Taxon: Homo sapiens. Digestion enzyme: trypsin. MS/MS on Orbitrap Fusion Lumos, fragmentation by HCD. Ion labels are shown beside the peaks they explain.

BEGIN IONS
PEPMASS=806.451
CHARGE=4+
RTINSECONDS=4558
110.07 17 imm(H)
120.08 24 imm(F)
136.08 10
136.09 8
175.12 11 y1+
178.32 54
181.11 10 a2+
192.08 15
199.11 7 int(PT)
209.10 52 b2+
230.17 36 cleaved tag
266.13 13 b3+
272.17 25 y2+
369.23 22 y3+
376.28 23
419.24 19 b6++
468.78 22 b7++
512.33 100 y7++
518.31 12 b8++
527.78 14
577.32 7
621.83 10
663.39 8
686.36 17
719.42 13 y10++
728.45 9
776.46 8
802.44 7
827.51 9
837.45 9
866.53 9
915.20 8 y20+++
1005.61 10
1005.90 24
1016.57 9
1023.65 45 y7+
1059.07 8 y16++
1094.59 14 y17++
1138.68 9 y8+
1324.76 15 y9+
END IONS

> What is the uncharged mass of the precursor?
Multiplying (m/z − 1.00728) by 4 gives a neutral mass of 3221.775 Da.

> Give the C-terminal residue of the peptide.
Arginine (R).

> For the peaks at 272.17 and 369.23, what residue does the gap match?
The spacing of 97.06 matches proline (P), whose residue mass is 97.05.

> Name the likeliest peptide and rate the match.
AHGVDK[TMT6plex]VVAC[Carbamidomethyl]TSAFLLWDPTK[TMT6plex]VPPR (prob. 0.99)

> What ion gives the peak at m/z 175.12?
That peak, m/z 175.12, is y1+: the last residue (R), charge 1+.